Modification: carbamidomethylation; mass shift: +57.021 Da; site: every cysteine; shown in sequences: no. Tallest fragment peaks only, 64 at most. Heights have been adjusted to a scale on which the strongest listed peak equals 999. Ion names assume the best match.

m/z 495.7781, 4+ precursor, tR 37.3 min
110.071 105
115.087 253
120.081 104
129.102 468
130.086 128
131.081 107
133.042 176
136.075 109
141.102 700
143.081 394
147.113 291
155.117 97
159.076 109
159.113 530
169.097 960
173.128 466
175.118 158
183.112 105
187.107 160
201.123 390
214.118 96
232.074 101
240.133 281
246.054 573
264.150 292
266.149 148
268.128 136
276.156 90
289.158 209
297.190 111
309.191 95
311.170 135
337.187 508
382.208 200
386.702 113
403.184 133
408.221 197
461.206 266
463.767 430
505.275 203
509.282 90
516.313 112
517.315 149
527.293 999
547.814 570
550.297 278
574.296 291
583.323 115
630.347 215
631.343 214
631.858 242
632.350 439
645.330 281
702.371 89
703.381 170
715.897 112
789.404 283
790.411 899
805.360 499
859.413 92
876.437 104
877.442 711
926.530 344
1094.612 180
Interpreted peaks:
- 147.113: y1+
- 276.156: y2+
- 630.347: y5+
- 926.530: y8+
- 463.767: y8++
- 1094.612: y10+
- 547.814: y10++
- 583.323: y11++
- 631.858: y12++
- 715.897: y14++
- 143.081: b2+
- 214.118: b3+
- 311.170: b4+
- 382.208: b5+
- 550.297: b7+
- 129.102: y1-H2O+
- 130.086: y1-NH3+
- 115.087: a2+
- 240.133: AAP internal
- 266.149: PAP internal
- 297.190: PAK internal
- 337.187: APAP internal
- 505.275: PAPAPA internal
Putative peptide: AAAPAPAPAPAPAPAKPKEEK
Conf.: almost certain
Calculated mass: 1979.0840 Da
Cleavages seen: 12 of 20
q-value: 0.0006
Protein match: Myosin light chain 1/3, skeletal muscle isoform (Myl1, P05977)
Position in protein: 11-31
Protein's organism: Mus musculus
Precursor neutral mass: 1979.083 Da
Cleavage: one end was not made by the enzyme
Order taken from the database: P6-A7, P8-A9, P12-A13, P14-K16, P17-E19

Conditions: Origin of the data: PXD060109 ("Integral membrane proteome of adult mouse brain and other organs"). Sample source (organism): Mus musculus. Sample conditions: genotype: wild type; material: skeletal muscle; extract: integral membrane fraction (carbonate-extracted); time: adult. Digested with trypsin.